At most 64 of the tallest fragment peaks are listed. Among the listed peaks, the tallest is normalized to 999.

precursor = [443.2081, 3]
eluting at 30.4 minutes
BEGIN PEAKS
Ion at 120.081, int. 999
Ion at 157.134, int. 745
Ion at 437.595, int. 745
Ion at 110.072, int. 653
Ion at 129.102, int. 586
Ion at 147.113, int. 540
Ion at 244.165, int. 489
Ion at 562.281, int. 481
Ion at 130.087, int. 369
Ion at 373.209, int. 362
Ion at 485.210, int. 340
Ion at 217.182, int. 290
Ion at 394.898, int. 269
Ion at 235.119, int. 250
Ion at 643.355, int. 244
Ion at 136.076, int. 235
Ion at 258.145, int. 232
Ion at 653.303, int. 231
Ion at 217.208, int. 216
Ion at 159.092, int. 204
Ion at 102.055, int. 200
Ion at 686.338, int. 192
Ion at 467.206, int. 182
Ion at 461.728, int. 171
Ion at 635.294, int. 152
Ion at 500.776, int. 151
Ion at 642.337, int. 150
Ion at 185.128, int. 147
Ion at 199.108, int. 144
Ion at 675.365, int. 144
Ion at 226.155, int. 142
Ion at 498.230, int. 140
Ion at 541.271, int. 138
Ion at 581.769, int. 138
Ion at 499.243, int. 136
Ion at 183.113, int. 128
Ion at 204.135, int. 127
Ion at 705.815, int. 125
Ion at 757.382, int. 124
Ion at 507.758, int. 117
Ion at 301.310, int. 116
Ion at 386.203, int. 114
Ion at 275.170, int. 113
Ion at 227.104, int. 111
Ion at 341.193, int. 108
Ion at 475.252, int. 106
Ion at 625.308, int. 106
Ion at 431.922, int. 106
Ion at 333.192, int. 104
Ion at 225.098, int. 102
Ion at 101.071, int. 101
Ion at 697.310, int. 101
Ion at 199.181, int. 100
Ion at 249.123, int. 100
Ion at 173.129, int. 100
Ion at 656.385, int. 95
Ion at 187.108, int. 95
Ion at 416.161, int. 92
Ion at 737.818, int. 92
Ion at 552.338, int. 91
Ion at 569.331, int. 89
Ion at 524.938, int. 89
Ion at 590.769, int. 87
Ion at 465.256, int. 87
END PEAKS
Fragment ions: 147.113 = y1 +K; 333.192 = y2 +W; 686.338 = y5 +ESH; 461.728 = y7++ +HV; 590.769 = y9++ +EE; 129.102 = y1-H2O; 130.087 = y1-NH3; 581.769 = y9-H2O++; 249.123 = a2; 102.055 = E immonium; 110.072 = H immonium; 120.081 = F immonium; 159.092 = W immonium
Sequences that fit:
1. FEEHVESHWK - almost certain
PTMs: none
Precursor error: +2.4 ppm
Cleavages seen: 5 of 9
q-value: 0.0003
Neutral mass: 1326.602 Da
Order not fixed by the main ion series: H4-V5, E6-H8
Probable second peptide in the scan: PHSYPALSAEQK/3 at m/z 443.23, with 235.119 = b2; 275.170 = y2; 475.252 = y4; 562.281 = y5; 653.303 = b6; 675.365 = y6

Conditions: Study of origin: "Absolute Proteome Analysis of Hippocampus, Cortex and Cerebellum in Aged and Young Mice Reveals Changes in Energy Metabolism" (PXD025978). The sample originates from Mus musculus. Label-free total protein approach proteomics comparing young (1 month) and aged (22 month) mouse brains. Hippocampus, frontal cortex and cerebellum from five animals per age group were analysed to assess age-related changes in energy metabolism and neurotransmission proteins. The sample: strain: C57BL/10J; extract: SDS lysate, MED FASP LysC and trypsin digest. The peptides result from digestion with trypsin. Spectra were recorded on Q Exactive HF using HCD fragmentation.